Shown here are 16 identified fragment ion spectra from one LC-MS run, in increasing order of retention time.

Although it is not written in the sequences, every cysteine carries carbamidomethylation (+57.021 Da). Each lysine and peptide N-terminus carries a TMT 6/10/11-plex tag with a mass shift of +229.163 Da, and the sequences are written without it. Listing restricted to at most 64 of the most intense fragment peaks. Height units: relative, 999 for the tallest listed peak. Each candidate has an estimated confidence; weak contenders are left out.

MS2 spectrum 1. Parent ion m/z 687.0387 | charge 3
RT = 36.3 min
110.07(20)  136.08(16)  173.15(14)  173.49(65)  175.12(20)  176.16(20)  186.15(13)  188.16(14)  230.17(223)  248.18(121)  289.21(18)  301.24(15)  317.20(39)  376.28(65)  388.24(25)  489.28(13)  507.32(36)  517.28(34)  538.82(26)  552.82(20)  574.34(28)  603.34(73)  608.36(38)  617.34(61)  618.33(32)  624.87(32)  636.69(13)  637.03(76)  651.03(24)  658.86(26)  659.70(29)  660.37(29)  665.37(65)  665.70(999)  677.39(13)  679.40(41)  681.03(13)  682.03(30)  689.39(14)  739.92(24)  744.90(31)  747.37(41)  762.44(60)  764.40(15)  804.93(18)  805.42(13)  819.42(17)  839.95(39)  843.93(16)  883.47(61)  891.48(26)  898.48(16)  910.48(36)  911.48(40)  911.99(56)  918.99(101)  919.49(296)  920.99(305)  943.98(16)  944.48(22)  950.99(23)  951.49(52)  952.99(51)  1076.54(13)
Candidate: SAETEKEM(ox)ATMK [90%]
Backbone bonds with an ion: 11 of 11
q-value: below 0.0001
Fragment annotation:
  230.17 cleaved tag
  289.21 a1+
  317.20 b1+
  376.28 y1+
  388.24 b2+
  489.28 a3+
  507.32 y2+
  517.28 b3+
  552.82 b6++
  608.36 y3+
  617.34 b7++
  618.33 b4+
  665.70 precursor-CH4SO+++
  679.40 y4+
  681.03 precursor-H2O+++
  747.37 b5+
  762.44 y5-CH4SO+
  891.48 y6-CH4SO+

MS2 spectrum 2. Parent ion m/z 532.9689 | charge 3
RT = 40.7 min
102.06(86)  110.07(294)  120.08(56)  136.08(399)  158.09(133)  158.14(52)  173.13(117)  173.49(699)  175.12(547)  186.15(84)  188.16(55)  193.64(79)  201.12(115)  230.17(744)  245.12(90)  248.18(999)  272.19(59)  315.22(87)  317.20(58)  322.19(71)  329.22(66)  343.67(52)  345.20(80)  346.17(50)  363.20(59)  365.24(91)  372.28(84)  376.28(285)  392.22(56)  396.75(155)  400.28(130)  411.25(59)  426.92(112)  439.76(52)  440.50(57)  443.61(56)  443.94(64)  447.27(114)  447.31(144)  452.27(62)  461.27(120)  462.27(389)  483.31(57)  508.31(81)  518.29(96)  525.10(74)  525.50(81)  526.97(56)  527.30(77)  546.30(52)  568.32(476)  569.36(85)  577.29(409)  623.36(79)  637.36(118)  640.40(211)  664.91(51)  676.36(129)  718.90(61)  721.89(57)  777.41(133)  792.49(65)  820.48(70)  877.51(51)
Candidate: RVTAYTVDVTSR [99%]
Backbone bonds with an ion: 8 of 11
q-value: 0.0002
Fragment annotation:
  136.08 immonium Y
  158.09 y1-NH3+
  175.12 y1+
  193.64 b1++
  230.17 cleaved tag
  245.12 y2-NH3+
  329.22 b4++
  346.17 y3-NH3+
  363.20 y3+
  452.27 b6-H2O++
  461.27 b6++
  462.27 y4+
  526.97 precursor-H2O+++
  527.30 precursor-H2O+++ M+1
  568.32 b8++
  569.36 b3-NH3+
  577.29 y5+
  640.40 b4-NH3+
  676.36 y6+
  777.41 y7+
  792.49 a5+
  820.48 b5+

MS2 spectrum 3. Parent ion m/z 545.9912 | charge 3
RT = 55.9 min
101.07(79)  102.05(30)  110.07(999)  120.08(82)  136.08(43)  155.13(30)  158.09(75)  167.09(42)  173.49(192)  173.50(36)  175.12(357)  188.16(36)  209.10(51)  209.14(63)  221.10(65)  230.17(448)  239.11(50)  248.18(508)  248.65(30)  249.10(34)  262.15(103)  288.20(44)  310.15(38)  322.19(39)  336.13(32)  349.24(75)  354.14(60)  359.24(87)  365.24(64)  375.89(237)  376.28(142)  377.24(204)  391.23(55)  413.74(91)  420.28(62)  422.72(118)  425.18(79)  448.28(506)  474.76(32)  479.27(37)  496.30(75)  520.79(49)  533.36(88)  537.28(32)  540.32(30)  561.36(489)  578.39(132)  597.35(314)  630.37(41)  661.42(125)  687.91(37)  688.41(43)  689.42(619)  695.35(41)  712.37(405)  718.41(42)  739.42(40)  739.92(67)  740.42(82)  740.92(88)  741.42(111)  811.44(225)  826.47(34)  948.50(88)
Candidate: FVNQLKGESR [90%]
Backbone bonds with an ion: 4 of 9
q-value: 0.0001
Fragment annotation:
  101.07 immonium Q
  102.05 immonium E
  120.08 immonium F
  158.09 y1-NH3+
  175.12 y1+
  230.17 cleaved tag
  262.15 y2+
  349.24 a1+
  377.24 b1+
  540.32 precursor-NH3+++
  630.37 y9++
  687.91 b8++
  688.41 b8++ M+1
  718.41 b4+
Probably co-isolated: FALQHVDTHALR (3+), giving y2+ 288.20, y3+ 359.24, b2+ 448.28, y4+ 496.30, b3+ 561.36, y5+ 597.35, b4+ 689.42, y6+ 712.37, y7+ 811.44, b5+ 826.47, y8+ 948.50

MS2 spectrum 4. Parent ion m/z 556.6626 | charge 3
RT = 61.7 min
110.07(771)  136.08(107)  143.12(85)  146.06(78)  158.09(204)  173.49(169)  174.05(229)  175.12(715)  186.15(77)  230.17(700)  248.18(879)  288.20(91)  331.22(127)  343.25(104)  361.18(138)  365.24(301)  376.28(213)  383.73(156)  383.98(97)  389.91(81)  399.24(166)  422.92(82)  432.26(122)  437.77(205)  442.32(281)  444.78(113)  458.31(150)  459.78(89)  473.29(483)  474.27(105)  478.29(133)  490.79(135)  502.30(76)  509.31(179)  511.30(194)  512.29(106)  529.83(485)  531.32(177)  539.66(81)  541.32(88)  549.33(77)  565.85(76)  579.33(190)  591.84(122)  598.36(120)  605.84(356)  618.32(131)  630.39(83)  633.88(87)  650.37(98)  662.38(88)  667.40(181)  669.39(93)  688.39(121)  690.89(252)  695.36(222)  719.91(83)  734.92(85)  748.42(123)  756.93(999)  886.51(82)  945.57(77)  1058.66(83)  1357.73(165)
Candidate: TKYETELGLR [99%]
Backbone bonds with an ion: 7 of 9
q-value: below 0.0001
Fragment annotation:
  136.08 immonium Y
  158.09 y1-NH3+
  175.12 y1+
  230.17 cleaved tag
  288.20 y2+
  331.22 b1+
  458.31 y4+
  490.79 b4++
  541.32 b5++
  605.84 b6++
  662.38 b7++
  669.39 y9++
  688.39 y6+
  690.89 b8++

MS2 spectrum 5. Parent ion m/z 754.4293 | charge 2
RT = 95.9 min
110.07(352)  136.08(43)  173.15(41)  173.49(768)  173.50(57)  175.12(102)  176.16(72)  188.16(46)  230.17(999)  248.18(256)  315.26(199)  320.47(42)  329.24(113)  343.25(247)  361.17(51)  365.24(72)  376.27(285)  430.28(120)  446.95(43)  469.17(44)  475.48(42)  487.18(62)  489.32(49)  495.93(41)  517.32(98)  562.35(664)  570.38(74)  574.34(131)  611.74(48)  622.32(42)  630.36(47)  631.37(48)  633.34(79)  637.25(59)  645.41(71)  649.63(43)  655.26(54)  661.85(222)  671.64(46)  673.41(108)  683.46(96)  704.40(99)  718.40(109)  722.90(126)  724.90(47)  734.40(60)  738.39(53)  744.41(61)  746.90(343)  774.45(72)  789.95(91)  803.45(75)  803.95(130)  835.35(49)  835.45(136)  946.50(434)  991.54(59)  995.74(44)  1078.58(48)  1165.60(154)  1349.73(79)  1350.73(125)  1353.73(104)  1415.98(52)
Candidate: LSSGVTGDWK [99%]
Backbone bonds with an ion: 8 of 9
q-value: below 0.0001
Fragment annotation:
  230.17 cleaved tag
  315.26 a1+
  343.25 b1+
  376.27 y1+
  430.28 b2+
  489.32 a3+
  517.32 b3+
  562.35 y2+
  574.34 b4+
  645.41 a5+
  673.41 b5+
  734.40 y4+
  774.45 b6+
  835.45 y5+
  946.50 b8+
  991.54 y7+
  1078.58 y8+
  1165.60 y9+

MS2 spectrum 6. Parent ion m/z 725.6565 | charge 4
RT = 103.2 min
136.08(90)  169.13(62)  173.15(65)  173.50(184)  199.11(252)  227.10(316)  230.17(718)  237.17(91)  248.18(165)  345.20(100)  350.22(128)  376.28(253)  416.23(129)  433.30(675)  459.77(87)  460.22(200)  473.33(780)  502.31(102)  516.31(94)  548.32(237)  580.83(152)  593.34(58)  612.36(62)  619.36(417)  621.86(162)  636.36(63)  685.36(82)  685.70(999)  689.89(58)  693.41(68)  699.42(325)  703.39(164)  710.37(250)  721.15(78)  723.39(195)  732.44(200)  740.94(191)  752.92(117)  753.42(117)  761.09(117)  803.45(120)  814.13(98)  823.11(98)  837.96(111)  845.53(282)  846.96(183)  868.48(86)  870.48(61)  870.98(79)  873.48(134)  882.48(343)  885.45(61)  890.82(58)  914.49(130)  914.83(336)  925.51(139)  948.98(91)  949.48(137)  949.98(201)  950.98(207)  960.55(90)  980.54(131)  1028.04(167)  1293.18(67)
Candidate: DDKTLESGDKYDIIADGK [99%]
Backbone bonds with an ion: 13 of 17
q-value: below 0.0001
Fragment annotation:
  136.08 immonium Y
  230.17 cleaved tag
  345.20 b1+
  376.28 y1+
  433.30 y2+
  459.77 b4++
  460.22 b2+
  516.31 b5++
  548.32 y3+
  580.83 b6++
  619.36 y4+
  636.36 int(DKY)
  685.70 b12+++
  710.37 b9++
  721.15 precursor-H2O++++
  723.39 b13+++
  732.44 y5+
  740.94 y9++
  761.09 b14+++
  814.13 y16+++
  823.11 b16+++
  845.53 y6+
  870.48 y12++
  870.98 y12++ M+1
  960.55 y7+
  1028.04 b12++

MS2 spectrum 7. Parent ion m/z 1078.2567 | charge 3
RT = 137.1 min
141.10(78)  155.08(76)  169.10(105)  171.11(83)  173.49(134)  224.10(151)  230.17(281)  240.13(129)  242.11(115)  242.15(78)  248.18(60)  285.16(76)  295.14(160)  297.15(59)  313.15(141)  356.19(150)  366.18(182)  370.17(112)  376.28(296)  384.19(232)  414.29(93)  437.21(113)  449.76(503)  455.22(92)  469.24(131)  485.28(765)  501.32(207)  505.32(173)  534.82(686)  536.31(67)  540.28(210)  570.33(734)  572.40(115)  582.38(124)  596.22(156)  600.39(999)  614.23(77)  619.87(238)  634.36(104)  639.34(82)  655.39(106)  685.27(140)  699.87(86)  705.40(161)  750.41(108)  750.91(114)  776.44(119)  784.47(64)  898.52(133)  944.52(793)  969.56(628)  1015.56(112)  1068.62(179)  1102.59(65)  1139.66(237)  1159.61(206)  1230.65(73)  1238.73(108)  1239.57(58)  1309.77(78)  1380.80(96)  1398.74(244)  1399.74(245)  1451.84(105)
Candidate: LASVPSGGAVAVAAAPGSAAPAAGSAPAAAEEK [99%]
Backbone bonds with an ion: 23 of 32
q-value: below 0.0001
Fragment annotation:
  141.10 int(AP-CO)
  155.08 int(PG)
  169.10 int(AP)
  171.11 int(AV)
  224.10 int(PSG-H2O)
  230.17 cleaved tag
  240.13 int(AAP)
  242.11 int(PSG)
  242.15 int(AVA)
  285.16 int(GGAV)
  297.15 int(AAPG)
  313.15 int(APGS)
  370.17 int(PSGGA)
  376.28 y1+
  384.19 int(PGSAA)
  414.29 b2+
  455.22 int(PAAGSA)
  469.24 int(PSGGAV)
  501.32 b3+
  505.32 y2+
  572.40 a4+
  582.38 b4-H2O+
  600.39 b4+
  634.36 y3+
  699.87 y13++
  705.40 y4+
  776.44 y5+
  784.47 b6+
  898.52 b8+
  944.52 y7+
  969.56 b9+
  1015.56 y8+
  1068.62 b10+
  1102.59 y9+
  1139.66 b11+
  1159.61 y10+
  1230.65 y11+
  1238.73 b12+
  1309.77 b13+
  1380.80 b14+
  1398.74 y13+
  1399.74 y13+ M+1
  1451.84 b15+

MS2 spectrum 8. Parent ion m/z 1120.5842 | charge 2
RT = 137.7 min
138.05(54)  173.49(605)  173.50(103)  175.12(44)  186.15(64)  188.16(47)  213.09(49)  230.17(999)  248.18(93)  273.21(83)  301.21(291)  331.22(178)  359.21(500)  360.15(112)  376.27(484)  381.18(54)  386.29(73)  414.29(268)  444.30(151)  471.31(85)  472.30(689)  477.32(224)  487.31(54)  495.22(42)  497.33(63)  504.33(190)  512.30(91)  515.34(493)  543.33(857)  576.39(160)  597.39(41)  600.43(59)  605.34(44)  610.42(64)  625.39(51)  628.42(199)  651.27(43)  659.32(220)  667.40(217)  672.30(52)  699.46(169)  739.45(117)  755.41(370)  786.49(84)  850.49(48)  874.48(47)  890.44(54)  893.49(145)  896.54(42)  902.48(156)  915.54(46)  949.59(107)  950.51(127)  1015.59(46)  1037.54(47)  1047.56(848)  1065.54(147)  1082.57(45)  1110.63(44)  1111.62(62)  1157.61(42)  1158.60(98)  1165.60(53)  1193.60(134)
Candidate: ELAPDFYQPGPEYQK [99%]
Backbone bonds with an ion: 12 of 14
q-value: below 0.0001
Fragment annotation:
  213.09 int(PD)
  230.17 cleaved tag
  331.22 a1+
  359.21 b1+
  360.15 int(PDF)
  376.27 y1+
  381.18 int(PGPE)
  444.30 a2+
  472.30 b2+
  487.31 y2-NH3+
  504.33 y2+
  515.34 a3+
  543.33 b3+
  651.27 int(PDFYQ)
  667.40 y3+
  672.30 int(PGPEYQ)
  755.41 b5+
  874.48 a6+
  893.49 y5+
  902.48 b6+
  950.51 y6+
  1037.54 a7+
  1047.56 y7+
  1065.54 b7+
  1157.61 y8-H2O+
  1158.60 y8-NH3+
  1165.60 a8+
  1193.60 b8+
Probably co-isolated: AITIASQTNCPLYVTK (2+), giving b2+ 414.29, y2+ 477.32, y3+ 576.39, b4+ 628.42, b5+ 699.46, y4+ 739.45, b6+ 786.49, y6+ 949.59, b8+ 1015.59

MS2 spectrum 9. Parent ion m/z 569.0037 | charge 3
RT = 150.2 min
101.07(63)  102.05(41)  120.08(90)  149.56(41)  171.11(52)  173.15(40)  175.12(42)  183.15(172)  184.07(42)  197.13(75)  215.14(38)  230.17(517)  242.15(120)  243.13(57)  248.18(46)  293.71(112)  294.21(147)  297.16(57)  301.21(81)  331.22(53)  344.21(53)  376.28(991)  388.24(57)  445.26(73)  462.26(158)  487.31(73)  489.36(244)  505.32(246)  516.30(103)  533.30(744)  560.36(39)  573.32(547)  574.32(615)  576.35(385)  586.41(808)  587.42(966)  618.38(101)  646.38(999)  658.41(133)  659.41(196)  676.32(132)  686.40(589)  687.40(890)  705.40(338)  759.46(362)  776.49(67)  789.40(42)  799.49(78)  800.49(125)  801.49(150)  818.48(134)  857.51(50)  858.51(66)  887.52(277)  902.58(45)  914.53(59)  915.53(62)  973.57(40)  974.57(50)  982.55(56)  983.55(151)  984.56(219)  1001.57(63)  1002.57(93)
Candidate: TMAILQIEAEK [99%]
Backbone bonds with an ion: 10 of 10
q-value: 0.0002
Species: Sus scrofa
Fragment annotation:
  101.07 immonium Q
  102.05 immonium E
  230.17 cleaved tag
  331.22 b1+
  376.28 y1+
  462.26 b2+
  487.31 y2-H2O+
  505.32 y2+
  533.30 b3+
  576.35 y3+
  618.38 a4+
  646.38 b4+
  705.40 y4+
  759.46 b5+
  818.48 y5+
  887.52 b6+

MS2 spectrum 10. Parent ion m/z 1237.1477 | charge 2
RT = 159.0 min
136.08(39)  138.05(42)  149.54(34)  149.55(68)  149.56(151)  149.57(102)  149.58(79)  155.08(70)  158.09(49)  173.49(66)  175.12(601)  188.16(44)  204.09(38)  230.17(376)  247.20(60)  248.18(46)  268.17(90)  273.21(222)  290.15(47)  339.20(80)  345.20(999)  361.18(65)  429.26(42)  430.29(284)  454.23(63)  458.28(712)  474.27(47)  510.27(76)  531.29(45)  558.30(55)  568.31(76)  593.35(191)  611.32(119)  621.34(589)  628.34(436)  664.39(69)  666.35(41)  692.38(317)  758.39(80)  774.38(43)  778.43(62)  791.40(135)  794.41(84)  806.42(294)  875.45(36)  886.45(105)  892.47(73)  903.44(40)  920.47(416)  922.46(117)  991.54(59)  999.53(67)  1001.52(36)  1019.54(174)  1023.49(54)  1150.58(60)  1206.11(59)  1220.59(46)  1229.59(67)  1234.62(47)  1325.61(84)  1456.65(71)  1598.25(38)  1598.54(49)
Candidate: AQEAEQLLQGPLGDQYQTVR [90%]
Backbone bonds with an ion: 8 of 19
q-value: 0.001
Fragment annotation:
  136.08 immonium Y
  158.09 y1-NH3+
  175.12 y1+
  230.17 cleaved tag
  273.21 a1+
  429.26 b2+
  558.30 b3+
  666.35 y5+
  758.39 b5+
  794.41 y6+
  886.45 b6+
  999.53 b7+

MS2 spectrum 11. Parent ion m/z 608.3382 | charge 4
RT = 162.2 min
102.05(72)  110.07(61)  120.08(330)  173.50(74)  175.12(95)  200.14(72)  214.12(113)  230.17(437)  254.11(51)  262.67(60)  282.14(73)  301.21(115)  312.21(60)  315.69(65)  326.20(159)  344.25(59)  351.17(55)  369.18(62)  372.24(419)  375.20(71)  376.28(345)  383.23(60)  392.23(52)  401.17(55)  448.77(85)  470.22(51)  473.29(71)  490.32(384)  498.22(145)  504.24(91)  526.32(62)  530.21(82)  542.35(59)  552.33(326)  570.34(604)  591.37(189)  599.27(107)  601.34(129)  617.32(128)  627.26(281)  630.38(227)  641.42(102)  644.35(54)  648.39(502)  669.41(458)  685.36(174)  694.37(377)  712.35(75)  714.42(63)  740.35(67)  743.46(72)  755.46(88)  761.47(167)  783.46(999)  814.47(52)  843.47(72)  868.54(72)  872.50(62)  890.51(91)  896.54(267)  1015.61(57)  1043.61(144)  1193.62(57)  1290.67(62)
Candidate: AAPTVNLFPPSSEELGTNK [99%]
Backbone bonds with an ion: 15 of 18
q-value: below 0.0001
Fragment annotation:
  102.05 immonium E
  120.08 immonium F
  214.12 int(VN)
  230.17 cleaved tag
  282.14 int(PPS)
  301.21 b1+
  315.69 y4-H2O++
  344.25 a2+
  369.18 int(PPSS)
  372.24 b2+
  375.20 int(NLF)
  376.28 y1+
  401.17 int(PSSE)
  473.29 y2-NH3+
  490.32 y2+
  498.22 int(PPSSE)
  530.21 int(PSSEE)
  542.35 a4+
  552.33 b4-H2O+
  570.34 b4+
  591.37 y3+
  627.26 int(PPSSEE)
  630.38 y4-H2O+
  641.42 a5+
  648.39 y4+
  669.41 b5+
  685.36 y11-H2O++
  694.37 y11++
  743.46 y5-H2O+
  755.46 a6+
  761.47 y5+
  783.46 b6+
  868.54 a7+
  872.50 y6-H2O+
  890.51 y6+
  896.54 b7+
  1015.61 a8+
  1043.61 b8+
  1193.62 y9+
  1290.67 y10+

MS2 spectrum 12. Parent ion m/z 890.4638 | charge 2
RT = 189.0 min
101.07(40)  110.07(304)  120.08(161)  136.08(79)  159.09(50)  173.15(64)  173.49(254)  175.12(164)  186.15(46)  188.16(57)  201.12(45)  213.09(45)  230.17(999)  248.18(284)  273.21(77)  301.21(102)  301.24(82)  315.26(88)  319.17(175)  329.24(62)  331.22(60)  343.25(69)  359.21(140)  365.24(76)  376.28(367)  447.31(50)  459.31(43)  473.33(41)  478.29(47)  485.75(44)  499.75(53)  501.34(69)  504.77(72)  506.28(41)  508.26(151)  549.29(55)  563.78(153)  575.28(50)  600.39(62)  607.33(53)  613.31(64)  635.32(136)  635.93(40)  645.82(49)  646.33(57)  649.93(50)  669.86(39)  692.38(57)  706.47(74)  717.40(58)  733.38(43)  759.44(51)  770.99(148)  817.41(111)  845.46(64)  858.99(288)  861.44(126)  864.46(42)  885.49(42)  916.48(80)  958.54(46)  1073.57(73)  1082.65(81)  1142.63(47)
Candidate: ACNLEVILGFDGSR [90%]
Backbone bonds with an ion: 6 of 13
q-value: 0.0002
Fragment annotation:
  120.08 immonium F
  175.12 y1+
  230.17 cleaved tag
  273.21 a1+
  301.21 b1+
  319.17 y3+
  575.28 b3+
  817.41 b5+
  864.46 y8+
  916.48 b6+

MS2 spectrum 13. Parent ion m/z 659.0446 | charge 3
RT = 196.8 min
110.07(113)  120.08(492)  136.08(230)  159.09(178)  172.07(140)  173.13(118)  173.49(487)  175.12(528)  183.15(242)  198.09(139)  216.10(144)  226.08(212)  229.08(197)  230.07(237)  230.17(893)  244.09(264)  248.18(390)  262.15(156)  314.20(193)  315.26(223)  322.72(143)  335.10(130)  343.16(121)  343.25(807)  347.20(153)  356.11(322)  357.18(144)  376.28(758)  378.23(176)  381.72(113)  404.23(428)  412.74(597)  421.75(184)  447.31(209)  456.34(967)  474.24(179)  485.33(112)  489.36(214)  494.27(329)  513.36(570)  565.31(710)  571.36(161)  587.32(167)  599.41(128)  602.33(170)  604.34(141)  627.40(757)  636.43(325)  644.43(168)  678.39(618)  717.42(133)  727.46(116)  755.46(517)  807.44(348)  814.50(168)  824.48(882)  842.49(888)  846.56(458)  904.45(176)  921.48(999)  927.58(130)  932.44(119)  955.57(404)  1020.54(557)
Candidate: IIGNQSLVNELAFTAR [99%]
Backbone bonds with an ion: 14 of 15
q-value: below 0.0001
Fragment annotation:
  120.08 immonium F
  172.07 int(GN)
  175.12 y1+
  198.09 int(QS-H2O)
  216.10 int(QS)
  226.08 int(NE-H2O)
  230.17 cleaved tag
  244.09 int(NE)
  315.26 a1+
  343.16 int(VNE)
  343.25 b1+
  347.20 y3+
  357.18 int(NEL)
  456.34 b2+
  494.27 y4+
  513.36 b3+
  565.31 y5+
  599.41 a4+
  627.40 b4+
  678.39 y6+
  727.46 a5+
  755.46 b5+
  807.44 y7+
  814.50 a6+
  824.48 b6-H2O+
  842.49 b6+
  904.45 y8-NH3+
  921.48 y8+
  927.58 a7+
  955.57 b7+
  1020.54 y9+

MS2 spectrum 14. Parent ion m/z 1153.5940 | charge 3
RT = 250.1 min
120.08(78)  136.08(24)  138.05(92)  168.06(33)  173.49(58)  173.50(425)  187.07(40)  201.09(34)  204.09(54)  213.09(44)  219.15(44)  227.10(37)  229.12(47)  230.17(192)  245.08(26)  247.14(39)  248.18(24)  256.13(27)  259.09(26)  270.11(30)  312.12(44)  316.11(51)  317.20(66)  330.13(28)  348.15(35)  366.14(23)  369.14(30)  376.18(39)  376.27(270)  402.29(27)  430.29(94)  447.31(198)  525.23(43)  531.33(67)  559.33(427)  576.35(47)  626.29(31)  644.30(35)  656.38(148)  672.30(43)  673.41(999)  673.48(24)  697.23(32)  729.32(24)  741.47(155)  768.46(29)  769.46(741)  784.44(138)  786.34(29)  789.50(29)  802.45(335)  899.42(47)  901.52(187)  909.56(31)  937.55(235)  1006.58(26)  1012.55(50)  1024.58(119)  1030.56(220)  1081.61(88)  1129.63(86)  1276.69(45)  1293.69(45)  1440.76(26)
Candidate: SLEPLPASGPDFGGLGEEAEFVEVEPEAK [99%]
Backbone bonds with an ion: 19 of 28
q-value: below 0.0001
Fragment annotation:
  120.08 immonium F
  187.07 int(GE)
  201.09 int(EA)
  213.09 int(PD)
  219.15 int(FV-CO)
  227.10 int(EP)
  229.12 int(VE)
  230.17 cleaved tag
  247.14 int(FV)
  256.13 int(PAS)
  259.09 int(EE)
  270.11 int(GPD)
  312.12 int(EEA-H2O)
  316.11 int(GEE)
  317.20 b1+
  330.13 int(EEA)
  348.15 int(AEF)
  376.18 int(EFV)
  376.27 y1+
  402.29 a2+
  430.29 b2+
  447.31 y2+
  525.23 int(PASGPD)
  531.33 a3+
  559.33 b3+
  576.35 y3+
  656.38 b4+
  673.41 y4+
  741.47 a5+
  769.46 b5+
  784.44 y5-H2O+
  802.45 y5+
  901.52 y6+
  909.56 a7+
  937.55 b7+
  1006.58 b8-H2O+
  1012.55 y7-H2O+
  1024.58 b8+
  1030.56 y7+
  1081.61 b9+
  1129.63 y8+
  1276.69 y9+
  1293.69 b11+
  1440.76 b12+

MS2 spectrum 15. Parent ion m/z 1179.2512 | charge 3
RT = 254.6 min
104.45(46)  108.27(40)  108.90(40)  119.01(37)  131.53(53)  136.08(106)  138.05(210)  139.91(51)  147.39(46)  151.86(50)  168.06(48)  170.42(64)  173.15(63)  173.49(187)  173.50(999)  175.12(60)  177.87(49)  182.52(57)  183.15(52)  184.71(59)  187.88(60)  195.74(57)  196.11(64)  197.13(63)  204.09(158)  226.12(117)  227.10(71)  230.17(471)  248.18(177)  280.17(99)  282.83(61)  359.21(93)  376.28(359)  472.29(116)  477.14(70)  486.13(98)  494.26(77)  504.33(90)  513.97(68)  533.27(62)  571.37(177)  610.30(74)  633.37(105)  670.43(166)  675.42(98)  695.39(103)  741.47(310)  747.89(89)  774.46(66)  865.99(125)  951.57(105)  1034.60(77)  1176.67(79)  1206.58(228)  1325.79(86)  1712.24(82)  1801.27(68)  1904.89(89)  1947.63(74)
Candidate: ELVVAYGTTENSPVTFMNFPEDTMEQK [90%]
Backbone bonds with an ion: 9 of 26
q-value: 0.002
Fragment annotation:
  136.08 immonium Y
  230.17 cleaved tag
  359.21 b1+
  376.28 y1+
  472.29 b2+
  504.33 y2+
  571.37 b3+
  633.37 y3+
  670.43 b4+
  741.47 b5+
  1206.58 y8+

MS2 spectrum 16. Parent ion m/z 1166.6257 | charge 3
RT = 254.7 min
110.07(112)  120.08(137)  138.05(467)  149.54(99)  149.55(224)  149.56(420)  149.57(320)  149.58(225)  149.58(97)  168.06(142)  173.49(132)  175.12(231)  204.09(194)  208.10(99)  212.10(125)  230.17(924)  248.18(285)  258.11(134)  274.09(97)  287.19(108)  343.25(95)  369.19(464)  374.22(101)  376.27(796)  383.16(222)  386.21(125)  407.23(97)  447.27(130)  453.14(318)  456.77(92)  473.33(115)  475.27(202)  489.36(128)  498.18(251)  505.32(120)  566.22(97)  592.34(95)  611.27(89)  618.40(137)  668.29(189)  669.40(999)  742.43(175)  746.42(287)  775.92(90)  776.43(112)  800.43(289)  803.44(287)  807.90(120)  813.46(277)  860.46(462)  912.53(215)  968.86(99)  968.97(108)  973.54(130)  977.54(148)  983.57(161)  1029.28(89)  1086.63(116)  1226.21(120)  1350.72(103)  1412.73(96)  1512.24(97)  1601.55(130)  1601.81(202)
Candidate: GSTPLDVAAASVMDNNELALALREPDLEK [90%]
Backbone bonds with an ion: 9 of 28
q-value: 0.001
Fragment annotation:
  230.17 cleaved tag
  287.19 b1+
  374.22 b2+
  376.27 y1+
  407.23 y5-NH3++
  447.27 a3+
  475.27 b3+
  505.32 y2+
  618.40 y3+
  742.43 y11++
  800.43 b6+
  813.46 y5-NH3+
  977.54 y15++

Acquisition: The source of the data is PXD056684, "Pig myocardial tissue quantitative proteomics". The sample comes from Sus scrofa domesticus. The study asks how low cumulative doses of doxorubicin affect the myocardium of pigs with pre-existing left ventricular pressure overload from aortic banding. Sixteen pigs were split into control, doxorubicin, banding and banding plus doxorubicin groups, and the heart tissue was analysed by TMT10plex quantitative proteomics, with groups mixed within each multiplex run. Experimental condition: strain: Large White; material: myocardial tissue. The protein sample was treated with trypsin for digestion. MS2 spectra: HCD, acquired on Orbitrap Fusion.